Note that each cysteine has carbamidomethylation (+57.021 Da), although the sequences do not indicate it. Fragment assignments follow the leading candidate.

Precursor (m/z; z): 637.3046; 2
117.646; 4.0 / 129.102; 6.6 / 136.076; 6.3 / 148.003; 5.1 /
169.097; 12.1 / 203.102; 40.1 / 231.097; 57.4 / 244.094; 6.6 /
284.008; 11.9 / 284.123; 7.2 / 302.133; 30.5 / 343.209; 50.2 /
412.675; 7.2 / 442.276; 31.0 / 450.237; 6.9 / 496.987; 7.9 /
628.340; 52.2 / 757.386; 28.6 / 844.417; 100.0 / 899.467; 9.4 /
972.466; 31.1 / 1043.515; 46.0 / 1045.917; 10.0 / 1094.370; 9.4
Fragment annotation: 844.42: y8; 231.10: b2; 628.34: y6; 343.21: y3; 1043.52: y10; 203.10: a2; 972.47: y9; 442.28: y4; 302.13: b3; 757.39: y7; 169.10: PA internal; 284.12: b3-H2O
Ranking:
#1 TEAQSEGEVPAR 0.99
Elemental formula: C51H84N16O22; Calculated mass: 1272.5946 Da; Intensity explained: 84%; Cleavages seen: 7 of 11; Protein match: Rho GTPase-activating protein 19 (ARHGAP19, Q14CB8); Protein positions: 3-14; Precursor neutral mass: 1272.595 Da

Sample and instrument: Sample: Homo sapiens. Fragment ions were generated by HCD.